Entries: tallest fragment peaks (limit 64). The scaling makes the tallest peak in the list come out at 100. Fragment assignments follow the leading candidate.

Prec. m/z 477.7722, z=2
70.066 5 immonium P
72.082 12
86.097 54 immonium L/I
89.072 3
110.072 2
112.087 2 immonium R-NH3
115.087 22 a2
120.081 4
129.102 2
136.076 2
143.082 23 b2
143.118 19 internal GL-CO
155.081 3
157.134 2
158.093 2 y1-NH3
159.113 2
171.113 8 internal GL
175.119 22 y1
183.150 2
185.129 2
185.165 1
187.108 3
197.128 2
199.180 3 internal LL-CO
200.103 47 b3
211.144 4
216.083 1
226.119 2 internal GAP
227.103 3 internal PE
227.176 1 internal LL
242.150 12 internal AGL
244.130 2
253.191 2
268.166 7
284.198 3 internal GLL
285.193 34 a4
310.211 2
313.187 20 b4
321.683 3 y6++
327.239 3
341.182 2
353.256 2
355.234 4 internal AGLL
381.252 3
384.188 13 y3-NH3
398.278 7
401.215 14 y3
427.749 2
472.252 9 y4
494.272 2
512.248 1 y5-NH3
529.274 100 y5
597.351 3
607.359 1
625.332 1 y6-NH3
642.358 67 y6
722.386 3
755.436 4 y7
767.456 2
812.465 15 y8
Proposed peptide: AAGLLGAPER - very high, 99%
Modifications: none | Elemental formula: C41H71N13O13 | Calculated mass: 953.5294 Da | Share of listed intensity explained: 85% | Bonds covered: 7 of 9 | Protein: Epoxide hydrolase (FRAAL3740, Q0RJC9) | Location: 315-324 | Organism: Frankia alni | Measured neutral mass: 953.530 Da

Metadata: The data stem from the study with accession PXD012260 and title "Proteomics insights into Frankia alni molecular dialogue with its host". Organism of origin: Frankia alni ACN14a. Sample conditions: strain: ACN14a. The protease used was trypsin. Acquired on Q Exactive.